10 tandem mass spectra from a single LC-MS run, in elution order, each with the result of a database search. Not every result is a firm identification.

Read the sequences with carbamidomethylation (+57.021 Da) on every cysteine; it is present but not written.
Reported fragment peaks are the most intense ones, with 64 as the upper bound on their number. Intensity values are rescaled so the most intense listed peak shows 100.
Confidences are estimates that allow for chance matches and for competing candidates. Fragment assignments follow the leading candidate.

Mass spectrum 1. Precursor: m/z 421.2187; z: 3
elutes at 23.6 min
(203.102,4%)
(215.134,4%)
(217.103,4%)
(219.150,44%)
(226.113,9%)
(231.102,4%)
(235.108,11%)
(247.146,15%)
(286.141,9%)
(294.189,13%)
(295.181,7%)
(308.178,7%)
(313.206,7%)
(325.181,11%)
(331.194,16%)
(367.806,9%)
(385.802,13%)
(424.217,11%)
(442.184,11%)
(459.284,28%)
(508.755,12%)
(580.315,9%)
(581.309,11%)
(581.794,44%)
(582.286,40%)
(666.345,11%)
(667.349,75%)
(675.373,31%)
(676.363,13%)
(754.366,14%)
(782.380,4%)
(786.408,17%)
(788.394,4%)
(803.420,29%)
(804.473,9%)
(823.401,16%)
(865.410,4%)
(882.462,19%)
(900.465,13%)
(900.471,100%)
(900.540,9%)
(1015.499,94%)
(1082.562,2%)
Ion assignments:
  331.194 y3 +PSK
  459.284 y4 +K
  675.373 y6 +TD
  803.420 y7 +Q
  900.471 y8 +P
  1015.499 y9 +D
  581.794 y10++ +F
  247.146 b2 +VF
  786.408 y7-NH3
  882.462 y8-H2O
  219.150 a2
Ranked matches:
- VFDPQTDKPSK [confident]
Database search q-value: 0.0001

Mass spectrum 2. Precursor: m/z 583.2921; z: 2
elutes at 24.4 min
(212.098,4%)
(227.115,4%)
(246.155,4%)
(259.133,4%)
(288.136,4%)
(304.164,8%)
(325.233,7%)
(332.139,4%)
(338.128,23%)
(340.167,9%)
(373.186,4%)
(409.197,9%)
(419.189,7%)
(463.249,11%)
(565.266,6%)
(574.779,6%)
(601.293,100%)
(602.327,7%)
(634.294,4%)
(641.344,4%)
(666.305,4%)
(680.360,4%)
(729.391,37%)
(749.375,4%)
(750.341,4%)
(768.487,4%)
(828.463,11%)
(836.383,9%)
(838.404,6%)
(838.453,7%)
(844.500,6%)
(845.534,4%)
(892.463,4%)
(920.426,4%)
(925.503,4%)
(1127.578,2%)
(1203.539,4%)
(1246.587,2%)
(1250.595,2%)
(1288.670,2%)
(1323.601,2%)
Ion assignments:
  246.155 y2 +AR
  601.293 y5 +PEE
  729.391 y6 +K
  828.463 y7 +V
  925.503 y8 +P
  338.128 b3 +[-17.0265]-QEP
  920.426 b8
  419.189 b4-H2O
  574.779 prec-NH3++
  680.360 internal-PVKPEE
Ranked matches:
- [-17.0265]-QEPVKPEEAR [confident]
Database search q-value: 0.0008

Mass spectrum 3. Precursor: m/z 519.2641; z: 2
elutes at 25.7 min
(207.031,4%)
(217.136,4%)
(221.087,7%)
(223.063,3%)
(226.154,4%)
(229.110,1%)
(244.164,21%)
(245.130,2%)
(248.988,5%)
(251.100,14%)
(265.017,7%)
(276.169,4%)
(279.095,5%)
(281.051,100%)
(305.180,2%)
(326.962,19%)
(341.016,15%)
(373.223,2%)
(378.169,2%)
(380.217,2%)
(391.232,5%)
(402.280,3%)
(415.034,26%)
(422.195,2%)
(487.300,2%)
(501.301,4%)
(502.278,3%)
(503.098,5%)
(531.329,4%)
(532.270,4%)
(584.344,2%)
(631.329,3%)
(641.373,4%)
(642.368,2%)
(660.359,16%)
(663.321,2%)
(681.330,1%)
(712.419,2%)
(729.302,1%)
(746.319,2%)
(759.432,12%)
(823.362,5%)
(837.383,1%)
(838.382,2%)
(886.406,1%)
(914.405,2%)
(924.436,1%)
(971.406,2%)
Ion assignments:
  402.280 y3 +VRK
  531.329 y4 +E
  660.359 y5 +E
  759.432 y6 +V
  380.217 y6++
  279.095 b2 +DY
  378.169 b3 +V
  642.368 y5-H2O
  251.100 a2
Ranked matches:
- DYVEEVRK [tentative]

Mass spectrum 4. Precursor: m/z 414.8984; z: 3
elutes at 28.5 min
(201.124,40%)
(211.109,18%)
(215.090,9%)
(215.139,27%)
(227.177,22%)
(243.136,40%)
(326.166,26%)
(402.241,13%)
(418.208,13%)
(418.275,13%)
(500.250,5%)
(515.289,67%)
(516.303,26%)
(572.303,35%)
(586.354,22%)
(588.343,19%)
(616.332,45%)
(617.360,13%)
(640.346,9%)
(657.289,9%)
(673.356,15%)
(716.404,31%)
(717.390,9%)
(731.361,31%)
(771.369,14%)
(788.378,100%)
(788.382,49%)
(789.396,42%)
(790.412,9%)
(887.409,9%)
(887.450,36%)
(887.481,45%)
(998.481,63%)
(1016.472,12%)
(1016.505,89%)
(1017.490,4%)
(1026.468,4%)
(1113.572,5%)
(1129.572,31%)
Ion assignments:
  515.289 y4
  616.332 y5 +T
  731.361 y6 +D
  788.382 y7 +G
  887.450 y8 +V
  1129.572 y10 +IE
  998.481 y9-H2O
Ranked matches:
- IIEVGDTPKDR [fairly confident]
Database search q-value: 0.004

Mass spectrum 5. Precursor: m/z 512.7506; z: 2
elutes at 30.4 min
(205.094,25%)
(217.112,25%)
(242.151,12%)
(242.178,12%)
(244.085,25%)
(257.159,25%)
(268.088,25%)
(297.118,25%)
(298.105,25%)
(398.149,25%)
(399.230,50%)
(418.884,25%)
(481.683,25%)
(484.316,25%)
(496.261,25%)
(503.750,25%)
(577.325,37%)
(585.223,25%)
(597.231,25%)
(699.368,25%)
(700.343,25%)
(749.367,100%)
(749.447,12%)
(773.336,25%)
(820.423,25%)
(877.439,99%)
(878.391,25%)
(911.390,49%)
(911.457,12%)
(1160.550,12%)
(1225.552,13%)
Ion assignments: no ion series assigned
Ranked matches: none found

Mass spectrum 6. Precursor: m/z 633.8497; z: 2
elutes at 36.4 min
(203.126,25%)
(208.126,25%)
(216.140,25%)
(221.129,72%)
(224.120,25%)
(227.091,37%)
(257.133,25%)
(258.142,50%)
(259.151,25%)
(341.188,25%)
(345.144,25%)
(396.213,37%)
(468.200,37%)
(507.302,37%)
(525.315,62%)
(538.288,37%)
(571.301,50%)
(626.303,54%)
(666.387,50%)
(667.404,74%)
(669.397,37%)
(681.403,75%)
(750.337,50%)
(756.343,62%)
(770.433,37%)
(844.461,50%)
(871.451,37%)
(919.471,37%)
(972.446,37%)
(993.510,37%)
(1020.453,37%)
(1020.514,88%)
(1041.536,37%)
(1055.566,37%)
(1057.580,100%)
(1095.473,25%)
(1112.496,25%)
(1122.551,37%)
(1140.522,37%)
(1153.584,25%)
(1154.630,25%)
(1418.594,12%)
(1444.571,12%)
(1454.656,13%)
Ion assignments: no ion series assigned
Ranked matches: no reliable match

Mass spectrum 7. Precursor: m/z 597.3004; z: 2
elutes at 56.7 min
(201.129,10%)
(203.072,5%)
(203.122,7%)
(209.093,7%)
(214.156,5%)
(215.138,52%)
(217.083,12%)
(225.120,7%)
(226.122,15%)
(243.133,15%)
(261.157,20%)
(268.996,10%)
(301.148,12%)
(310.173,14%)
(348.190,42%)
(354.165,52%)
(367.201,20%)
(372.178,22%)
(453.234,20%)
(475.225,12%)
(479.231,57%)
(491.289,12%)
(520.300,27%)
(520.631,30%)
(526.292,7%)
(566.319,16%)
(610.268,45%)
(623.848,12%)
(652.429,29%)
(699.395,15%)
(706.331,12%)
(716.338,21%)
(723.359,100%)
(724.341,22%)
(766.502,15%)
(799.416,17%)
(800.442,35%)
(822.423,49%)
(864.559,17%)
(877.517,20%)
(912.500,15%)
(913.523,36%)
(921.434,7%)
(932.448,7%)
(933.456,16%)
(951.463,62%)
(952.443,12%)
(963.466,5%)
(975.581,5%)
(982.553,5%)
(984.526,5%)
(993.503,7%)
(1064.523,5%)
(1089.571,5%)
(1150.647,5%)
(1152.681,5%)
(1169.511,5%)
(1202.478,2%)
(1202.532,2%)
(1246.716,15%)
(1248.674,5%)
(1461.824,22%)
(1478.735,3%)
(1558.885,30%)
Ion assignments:
  261.157 y2 +NK
  348.190 y3 +S
  479.231 y4 +M
  610.268 y5 +M
  723.359 y6 +L
  822.423 y7 +V
  951.463 y8 +E
  243.133 b2 +EL
  372.178 b3 +E
  933.456 b8
  706.331 y6-NH3
  225.120 b2-H2O
  354.165 b3-H2O
  453.234 b4-H2O
  566.319 b5-H2O
  215.138 a2
Ranked matches:
- ELEVLMMSNK [confident]
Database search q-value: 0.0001

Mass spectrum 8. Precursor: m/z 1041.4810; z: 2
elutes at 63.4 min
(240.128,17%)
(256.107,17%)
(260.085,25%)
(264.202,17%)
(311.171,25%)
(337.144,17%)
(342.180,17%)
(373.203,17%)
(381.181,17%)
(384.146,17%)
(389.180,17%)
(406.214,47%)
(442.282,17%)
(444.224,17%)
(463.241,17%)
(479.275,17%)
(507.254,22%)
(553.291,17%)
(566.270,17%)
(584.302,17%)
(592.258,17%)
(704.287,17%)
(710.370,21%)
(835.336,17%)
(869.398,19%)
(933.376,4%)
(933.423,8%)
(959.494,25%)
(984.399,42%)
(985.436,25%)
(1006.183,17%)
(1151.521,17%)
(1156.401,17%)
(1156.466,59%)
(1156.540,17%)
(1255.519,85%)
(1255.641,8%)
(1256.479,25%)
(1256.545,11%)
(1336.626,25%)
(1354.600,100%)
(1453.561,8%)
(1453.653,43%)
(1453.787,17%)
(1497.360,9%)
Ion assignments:
  592.258 y6
  984.399 y9 +DNY
  1156.466 y11 +GD
  1255.519 y12 +V
  1354.600 y13 +V
  1453.653 y14 +V
  389.180 y4-NH3
  710.370 b7-H2O
  444.224 internal-GLSW
Ranked matches:
- ANGLSWVVVGDDNYGEGSSR [fairly confident]
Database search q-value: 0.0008

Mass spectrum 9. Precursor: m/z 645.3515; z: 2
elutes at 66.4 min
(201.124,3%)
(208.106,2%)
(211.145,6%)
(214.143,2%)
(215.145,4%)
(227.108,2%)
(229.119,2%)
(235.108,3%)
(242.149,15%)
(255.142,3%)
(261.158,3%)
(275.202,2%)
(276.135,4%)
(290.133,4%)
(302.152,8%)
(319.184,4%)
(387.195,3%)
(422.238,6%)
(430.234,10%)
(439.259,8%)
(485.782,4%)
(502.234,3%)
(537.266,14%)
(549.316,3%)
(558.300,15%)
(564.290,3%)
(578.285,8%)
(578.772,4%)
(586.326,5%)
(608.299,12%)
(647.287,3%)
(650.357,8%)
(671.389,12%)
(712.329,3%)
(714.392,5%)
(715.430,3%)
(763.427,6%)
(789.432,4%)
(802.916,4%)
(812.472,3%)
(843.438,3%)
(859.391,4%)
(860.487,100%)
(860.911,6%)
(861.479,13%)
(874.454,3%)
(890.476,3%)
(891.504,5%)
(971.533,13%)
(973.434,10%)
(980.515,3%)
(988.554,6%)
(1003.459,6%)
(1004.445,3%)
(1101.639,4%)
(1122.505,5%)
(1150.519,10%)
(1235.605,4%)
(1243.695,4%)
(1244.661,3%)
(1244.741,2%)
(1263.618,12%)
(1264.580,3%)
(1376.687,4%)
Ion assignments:
  422.238 y3 +FQK
  537.266 y4 +D
  650.357 y5 +I
  763.427 y6 +I
  860.487 y7 +P
  988.554 y8 +Q
  1101.639 y9 +L
  302.152 b3 +GML
  971.533 y8-NH3
  586.326 internal-PIIDF
Ranked matches:
- GMLQPIIDFQK [confident]
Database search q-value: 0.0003

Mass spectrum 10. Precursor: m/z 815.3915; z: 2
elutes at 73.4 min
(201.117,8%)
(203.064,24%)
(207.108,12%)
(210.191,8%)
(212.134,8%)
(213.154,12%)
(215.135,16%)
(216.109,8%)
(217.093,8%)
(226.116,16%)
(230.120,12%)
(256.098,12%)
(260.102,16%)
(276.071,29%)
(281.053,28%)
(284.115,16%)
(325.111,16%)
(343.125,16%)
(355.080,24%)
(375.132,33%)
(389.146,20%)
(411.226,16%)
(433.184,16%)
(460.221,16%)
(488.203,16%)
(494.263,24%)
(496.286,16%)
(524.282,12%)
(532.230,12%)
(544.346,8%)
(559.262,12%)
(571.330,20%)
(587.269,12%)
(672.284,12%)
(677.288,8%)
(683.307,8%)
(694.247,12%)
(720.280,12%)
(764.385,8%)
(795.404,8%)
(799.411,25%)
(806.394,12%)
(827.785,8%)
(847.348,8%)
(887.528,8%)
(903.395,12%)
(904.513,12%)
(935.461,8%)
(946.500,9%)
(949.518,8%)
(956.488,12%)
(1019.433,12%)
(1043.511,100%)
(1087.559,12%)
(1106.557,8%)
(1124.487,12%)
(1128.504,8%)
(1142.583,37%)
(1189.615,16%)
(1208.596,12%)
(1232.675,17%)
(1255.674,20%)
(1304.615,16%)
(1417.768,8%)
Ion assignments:
  494.263 y4
  956.488 y8
  1043.511 y9 +S
  1142.583 y10 +V
  1255.674 y11 +L
  260.102 b2 +VC
  375.132 b3 +D
  1019.433 b9-H2O
  806.394 prec-H2O++
Ranked matches:
- VCDLVSDFTVFAEK [fairly confident]
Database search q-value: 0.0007

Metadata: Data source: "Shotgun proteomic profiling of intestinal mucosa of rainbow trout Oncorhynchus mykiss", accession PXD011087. Taxon: Oncorhynchus mykiss. Experimental condition: material: posterior intestinal mucosa; treatment: Yersinia ruckeri biotype 1 (CSF007-82) bath exposure; time: 3 days post exposure; extract: FASP tryptic digest. Proteins were proteolysed with trypsin. Instrument = TripleTOF 5600.